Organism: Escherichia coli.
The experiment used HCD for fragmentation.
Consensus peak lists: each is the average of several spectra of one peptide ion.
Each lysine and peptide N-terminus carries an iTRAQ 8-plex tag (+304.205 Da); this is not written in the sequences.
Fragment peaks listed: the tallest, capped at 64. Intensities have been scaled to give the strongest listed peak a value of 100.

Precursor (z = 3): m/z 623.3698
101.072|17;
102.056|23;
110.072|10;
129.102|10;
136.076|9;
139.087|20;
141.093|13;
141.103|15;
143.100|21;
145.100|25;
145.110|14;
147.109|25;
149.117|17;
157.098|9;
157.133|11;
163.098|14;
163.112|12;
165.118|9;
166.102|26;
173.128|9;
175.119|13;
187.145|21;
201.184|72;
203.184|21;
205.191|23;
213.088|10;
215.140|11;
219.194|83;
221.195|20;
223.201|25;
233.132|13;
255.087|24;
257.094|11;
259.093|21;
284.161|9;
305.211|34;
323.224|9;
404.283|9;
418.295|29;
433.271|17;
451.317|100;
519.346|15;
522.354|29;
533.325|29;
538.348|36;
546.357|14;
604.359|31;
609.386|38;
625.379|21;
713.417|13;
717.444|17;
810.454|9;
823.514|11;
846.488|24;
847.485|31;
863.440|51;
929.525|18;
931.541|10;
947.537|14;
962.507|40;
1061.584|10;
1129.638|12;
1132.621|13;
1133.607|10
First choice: QISDDVVALTAK
Certainty: 99%
Intensity explained: 24% | Backbone bonds with an ion: 8 of 11 | Residues the ladder does not order: S3-D5, L9-T10
Assigned peaks: imm Q = 101.072, tag ion = 305.211, b1 = 433.271, y1 = 451.317, y2 = 522.354, b2 = 546.357, b5 = 863.440, b6 = 962.507, b7 = 1061.584, b8 = 1132.621, b8 13C = 1133.607